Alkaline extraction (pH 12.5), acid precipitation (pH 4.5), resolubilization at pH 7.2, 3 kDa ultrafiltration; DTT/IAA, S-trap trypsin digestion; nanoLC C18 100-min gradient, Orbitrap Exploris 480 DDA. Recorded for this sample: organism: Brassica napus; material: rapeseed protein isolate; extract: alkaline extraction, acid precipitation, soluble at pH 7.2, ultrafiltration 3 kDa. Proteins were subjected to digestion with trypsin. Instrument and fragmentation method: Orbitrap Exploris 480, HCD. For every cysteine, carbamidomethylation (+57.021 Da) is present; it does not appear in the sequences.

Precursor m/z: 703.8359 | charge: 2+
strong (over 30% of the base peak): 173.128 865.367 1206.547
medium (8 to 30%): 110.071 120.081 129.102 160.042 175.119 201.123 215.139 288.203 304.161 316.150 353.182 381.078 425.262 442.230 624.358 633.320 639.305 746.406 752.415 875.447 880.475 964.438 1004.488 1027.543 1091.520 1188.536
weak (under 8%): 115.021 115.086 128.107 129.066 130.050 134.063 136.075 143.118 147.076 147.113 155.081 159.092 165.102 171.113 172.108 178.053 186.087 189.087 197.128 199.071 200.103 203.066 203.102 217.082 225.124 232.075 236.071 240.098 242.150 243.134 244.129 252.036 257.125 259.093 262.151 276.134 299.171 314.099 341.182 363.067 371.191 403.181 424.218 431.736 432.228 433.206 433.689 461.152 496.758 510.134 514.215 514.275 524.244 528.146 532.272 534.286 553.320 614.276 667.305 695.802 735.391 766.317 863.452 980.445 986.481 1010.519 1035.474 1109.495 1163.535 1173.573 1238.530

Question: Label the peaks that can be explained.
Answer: {"175.119": "y1", "304.161": "y2", "433.206": "y3", "532.272": "y4", "633.320": "y5", "746.406": "y6", "875.447": "y7", "1004.488": "y8", "1091.520": "y9", "1206.547": "y10", "201.123": "b2", "316.150": "b3", "403.181": "b4", "986.481": "y8-18", "1188.536": "y10-18", "514.215": "b5-18", "173.128": "a2", "189.087": "internal SE-28", "197.128": "internal LT-18", "199.071": "internal SE-18", "203.066": "internal DS", "215.139": "internal LT", "217.082": "internal SE", "225.124": "internal EL-18", "243.134": "internal EL", "259.093": "internal EE", "461.152": "internal DSEE"}

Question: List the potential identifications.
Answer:
  TVDSEELTVEER - 99%

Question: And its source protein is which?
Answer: 14-3-3 domain-containing protein (HID58_061546, A0ABQ7ZYW7, Brassica napus), residues 39 to 50; number of other genes with the same peptide: 8.

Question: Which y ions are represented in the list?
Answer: y1, y2, y3, y4, y5, y6, y7, y8, y9 and y10.

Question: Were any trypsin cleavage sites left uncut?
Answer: No site was missed.

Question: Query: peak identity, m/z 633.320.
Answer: Identity of m/z 633.320: y5 - the last 5 residues (TVEER), charge 1+.